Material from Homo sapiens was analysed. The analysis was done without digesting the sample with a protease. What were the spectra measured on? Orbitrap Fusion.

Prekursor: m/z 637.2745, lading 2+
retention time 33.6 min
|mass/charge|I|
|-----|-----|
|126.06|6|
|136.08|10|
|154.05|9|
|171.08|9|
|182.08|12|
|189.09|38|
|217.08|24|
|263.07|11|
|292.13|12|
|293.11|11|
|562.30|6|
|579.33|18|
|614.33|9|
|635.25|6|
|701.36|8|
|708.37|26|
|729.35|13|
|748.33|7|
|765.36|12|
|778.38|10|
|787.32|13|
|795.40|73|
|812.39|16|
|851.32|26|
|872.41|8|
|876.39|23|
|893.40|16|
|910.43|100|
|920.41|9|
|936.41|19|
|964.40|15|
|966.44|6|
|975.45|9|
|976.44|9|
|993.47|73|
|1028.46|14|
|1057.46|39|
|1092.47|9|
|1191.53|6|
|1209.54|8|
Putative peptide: SEM(+15.99)DSERLQY (0.99)
Formula: C51H80N14O22S
Precursor mass error: +4.1 ppm
Share of listed intensity explained: 77%
Backbone bonds with an ion: 8 of 9
Protein: Liprin-beta-1 (PPFIBP1, Q86W92)
Species: Homo sapiens
Measured neutral mass: 1272.534 Da
Matched peaks: [(136.08, "imm Y"), (182.08, "y_1"), (189.09, "a_2"), (217.08, "b_2"), (263.07, "internal M(+15.99)D"), (292.13, "y_2-H2O"), (293.11, "y_2-NH3"), (562.30, "y_4-NH3"), (579.33, "y_4"), (708.37, "y_5"), (778.38, "y_6-NH3"), (787.32, "b_7-CH4SO"), (795.40, "y_6"), (851.32, "b_7"), (893.40, "y_7-NH3"), (910.43, "y_7"), (936.41, "a_8"), (964.40, "b_8"), (993.47, "y_8-CH4SO"), (1028.46, "b_9-CH4SO"), (1057.46, "y_8"), (1092.47, "b_9")]